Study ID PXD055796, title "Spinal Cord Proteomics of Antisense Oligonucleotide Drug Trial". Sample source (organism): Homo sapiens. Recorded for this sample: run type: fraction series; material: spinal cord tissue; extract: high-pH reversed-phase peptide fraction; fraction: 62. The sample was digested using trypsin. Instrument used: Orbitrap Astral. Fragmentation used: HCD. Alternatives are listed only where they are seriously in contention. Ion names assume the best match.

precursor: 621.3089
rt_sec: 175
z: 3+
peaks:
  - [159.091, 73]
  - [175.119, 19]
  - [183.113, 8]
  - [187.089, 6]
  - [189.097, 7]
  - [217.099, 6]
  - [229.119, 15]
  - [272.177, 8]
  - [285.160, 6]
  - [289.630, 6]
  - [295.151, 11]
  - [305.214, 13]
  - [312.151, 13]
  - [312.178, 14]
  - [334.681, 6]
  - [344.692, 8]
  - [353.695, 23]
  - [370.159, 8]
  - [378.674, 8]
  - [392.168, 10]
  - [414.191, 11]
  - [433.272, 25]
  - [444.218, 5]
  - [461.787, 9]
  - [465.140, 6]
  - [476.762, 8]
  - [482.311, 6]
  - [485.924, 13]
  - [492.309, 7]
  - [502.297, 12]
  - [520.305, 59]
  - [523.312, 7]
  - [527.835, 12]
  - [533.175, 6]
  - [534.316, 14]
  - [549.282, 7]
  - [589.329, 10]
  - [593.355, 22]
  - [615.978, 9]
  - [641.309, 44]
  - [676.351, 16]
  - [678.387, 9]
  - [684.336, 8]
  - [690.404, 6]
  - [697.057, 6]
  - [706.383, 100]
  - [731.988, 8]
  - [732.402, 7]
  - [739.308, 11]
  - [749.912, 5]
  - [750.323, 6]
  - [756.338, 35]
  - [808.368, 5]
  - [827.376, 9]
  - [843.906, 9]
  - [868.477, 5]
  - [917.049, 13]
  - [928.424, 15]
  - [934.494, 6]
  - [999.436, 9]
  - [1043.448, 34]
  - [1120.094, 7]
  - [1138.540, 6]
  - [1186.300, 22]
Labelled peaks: y1 +R 175.119, y2 +H 312.178, y6 641.309, y7 +D 756.338, y7^2+ 378.674, y8 +A 827.376, y8^2+ 414.191, y9 +T 928.424, y10 +D 1043.448, b2 +(tmtpro)-GA 433.272, b3 +S 520.305, b4 +W 706.383, b6 +ID 934.494, y2-17 295.151, y6-18^2+ 312.151, y7-17 739.308, y7-17^2+ 370.159, b3-18 502.297, a3 492.309, a4 678.387, internal ID 229.119, immonium W 159.091, whole tag 305.214
Shortlist:
  (tmtpro)-GASWIDTADGSANHR (0.99)
Molecular formula: C72[13C]7H121N23[15N]2O27; Precursor mass error: +0.5 ppm; Explained intensity: 60%; Backbone bonds with an ion: 10 of 14; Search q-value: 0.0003; From protein: Inactive C-alpha-formylglycine-generating enzyme 2 (SUMF2, Q8NBJ7); Location: 254-268; Taxon: Homo sapiens; Neutral mass: 1860.905 Da; Residues whose order the peaks leave open: G1-A2, G10-N13